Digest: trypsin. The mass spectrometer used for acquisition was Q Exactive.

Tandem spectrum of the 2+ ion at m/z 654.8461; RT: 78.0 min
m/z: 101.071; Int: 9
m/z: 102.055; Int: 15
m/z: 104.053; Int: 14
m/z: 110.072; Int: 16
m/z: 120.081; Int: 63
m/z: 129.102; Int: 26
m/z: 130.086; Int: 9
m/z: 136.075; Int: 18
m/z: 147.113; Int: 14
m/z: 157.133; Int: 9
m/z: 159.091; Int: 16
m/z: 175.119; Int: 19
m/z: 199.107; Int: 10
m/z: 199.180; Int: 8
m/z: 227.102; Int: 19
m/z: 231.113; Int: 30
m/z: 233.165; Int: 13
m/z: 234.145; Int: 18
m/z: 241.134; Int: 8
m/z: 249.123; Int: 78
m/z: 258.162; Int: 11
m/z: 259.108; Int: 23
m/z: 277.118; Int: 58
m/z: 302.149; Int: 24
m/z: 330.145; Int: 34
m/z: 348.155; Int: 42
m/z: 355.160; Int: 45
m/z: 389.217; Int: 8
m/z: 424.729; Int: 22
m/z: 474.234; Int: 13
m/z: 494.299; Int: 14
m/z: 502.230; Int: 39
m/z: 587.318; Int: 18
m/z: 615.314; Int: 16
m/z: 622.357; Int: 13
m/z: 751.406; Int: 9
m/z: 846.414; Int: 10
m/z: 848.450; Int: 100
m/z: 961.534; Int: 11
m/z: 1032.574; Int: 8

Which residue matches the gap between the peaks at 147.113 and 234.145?
The gap comes to 87.032. The residue that fits is serine (S), residue mass 87.032.

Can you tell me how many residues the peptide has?
The peptide has 11 residues.

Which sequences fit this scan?
EFALPEQFISK
Confidence: 99%

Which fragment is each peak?
147.113: y1, 234.145: y2, 494.299: y4, 622.357: y5, 848.450: y7, 424.729: y7 2+, 961.534: y8, 1032.574: y9, 277.118: b2, 348.155: b3, 129.102: y1-H2O, 130.086: y1-NH3, 259.108: b2-H2O, 330.145: b3-H2O, 102.055: a1, 249.123: a2, 199.107: int. PE-CO, 227.102: int. PE, 355.160: int. PEQ, 389.217: int. QFI, 502.230: int. PEQF, 615.314: int. PEQFI, 101.071: immonium Q, 120.081: immonium F

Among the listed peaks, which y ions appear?
y1, y2, y4, y5, y7, y8 and y9.

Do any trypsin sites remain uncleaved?
There are none.

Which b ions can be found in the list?
b2 and b3.